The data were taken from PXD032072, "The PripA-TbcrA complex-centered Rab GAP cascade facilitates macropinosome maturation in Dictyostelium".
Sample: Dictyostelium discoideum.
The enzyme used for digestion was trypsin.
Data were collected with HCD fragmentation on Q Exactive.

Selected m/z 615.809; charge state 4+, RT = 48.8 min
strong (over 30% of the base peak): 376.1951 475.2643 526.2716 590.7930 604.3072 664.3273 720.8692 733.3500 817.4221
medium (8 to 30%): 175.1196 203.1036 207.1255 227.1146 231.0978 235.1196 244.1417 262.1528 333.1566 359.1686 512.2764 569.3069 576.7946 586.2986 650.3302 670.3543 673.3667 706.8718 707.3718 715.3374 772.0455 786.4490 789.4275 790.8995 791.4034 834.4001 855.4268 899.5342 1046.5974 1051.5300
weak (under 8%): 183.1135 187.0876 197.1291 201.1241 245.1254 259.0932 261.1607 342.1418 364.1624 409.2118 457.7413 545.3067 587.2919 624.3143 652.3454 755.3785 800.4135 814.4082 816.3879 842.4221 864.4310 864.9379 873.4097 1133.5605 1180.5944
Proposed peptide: SRPVETFPHEFLWTEEVNSR (99%)
Monoisotopic mass: 2459.1870 Da
Explained intensity: 76%
Bond coverage: 16 of 19
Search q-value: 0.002
Specificity: one end was not made by the enzyme
Residues whose order the peaks leave open: S1-R2, P3-E5
Assignments:
m/z 590.7930: b_10(2+)
m/z 664.3273: b_11(2+)
m/z 604.3072: y_5
m/z 733.3500: y_6
m/z 817.4221: b_7
m/z 475.2643: y_4
m/z 526.2716: b_9(2+)
m/z 376.1951: y_3
m/z 720.8692: b_12(2+)
m/z 834.4001: y_7
m/z 789.4275: a_7
m/z 670.3543: b_6
m/z 227.1146: b_2-NH3
m/z 359.1686: y_3-NH3
m/z 235.1196: int. PH
m/z 1051.5300: b_9
m/z 175.1196: y_1
m/z 855.4268: b_14-H2O(2+)
m/z 715.3374: y_6-H2O
m/z 569.3069: b_5
m/z 262.1528: y_2
m/z 586.2986: y_5-H2O
m/z 244.1417: b_2
m/z 203.1036: int. ET-CO
m/z 207.1255: int. PH-CO
m/z 231.0978: int. ET
m/z 864.9379: b_14(2+)+i
m/z 652.3454: b_6-H2O
m/z 364.1624: int. PHE
m/z 197.1291: int. PV
m/z 457.7413: b_8(2+)
m/z 259.0932: int. EE
m/z 245.1254: y_2-NH3
m/z 1133.5605: y_9
m/z 624.3143: int. PHEFL
m/z 816.3879: y_7-H2O
m/z 864.4310: b_14(2+)
m/z 409.2118: b_7(2+)
m/z 261.1607: int. FL